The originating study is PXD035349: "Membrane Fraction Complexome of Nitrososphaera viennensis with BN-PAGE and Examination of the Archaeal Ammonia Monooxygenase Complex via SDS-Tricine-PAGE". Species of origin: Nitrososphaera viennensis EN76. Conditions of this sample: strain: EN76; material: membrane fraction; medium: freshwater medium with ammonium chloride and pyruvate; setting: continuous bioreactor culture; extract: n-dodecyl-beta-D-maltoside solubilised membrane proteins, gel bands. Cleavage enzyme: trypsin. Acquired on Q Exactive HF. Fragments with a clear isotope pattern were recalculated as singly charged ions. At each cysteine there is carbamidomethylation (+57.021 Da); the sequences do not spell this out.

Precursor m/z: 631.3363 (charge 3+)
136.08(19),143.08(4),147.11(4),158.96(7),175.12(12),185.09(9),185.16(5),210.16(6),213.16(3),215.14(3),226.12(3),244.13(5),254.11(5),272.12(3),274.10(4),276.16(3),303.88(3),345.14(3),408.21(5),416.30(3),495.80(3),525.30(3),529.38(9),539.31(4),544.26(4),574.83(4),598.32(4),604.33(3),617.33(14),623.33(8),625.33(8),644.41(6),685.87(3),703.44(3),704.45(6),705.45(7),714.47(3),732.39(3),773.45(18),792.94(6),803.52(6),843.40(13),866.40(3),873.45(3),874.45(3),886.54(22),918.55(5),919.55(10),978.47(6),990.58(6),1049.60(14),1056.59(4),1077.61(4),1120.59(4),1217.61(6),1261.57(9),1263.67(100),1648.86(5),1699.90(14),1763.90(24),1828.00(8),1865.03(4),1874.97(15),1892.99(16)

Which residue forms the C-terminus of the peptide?
Arginine, symbol R.

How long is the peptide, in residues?
15 residues.

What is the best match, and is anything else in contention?
KDTLM[+15.9949]THYLEDILKR
Confidence: near certain
Alternative assignments: none close

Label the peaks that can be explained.
1763.90 y14, 886.54 y7, 136.08 imm. Y, 773.45 y6, 1049.60 y8, 1699.90 y14-64, 843.40 b7, 175.12 y1, 529.38 y4, 625.33 prec-18^3, 644.41 y5, 1648.86 y13, 244.13 b2, 416.30 y3, 226.12 b2-18, 873.45 y14-18^2, 525.30 y8^2

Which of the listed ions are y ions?
y1, y3, y4, y5, y6, y7, y8, y13 and y14.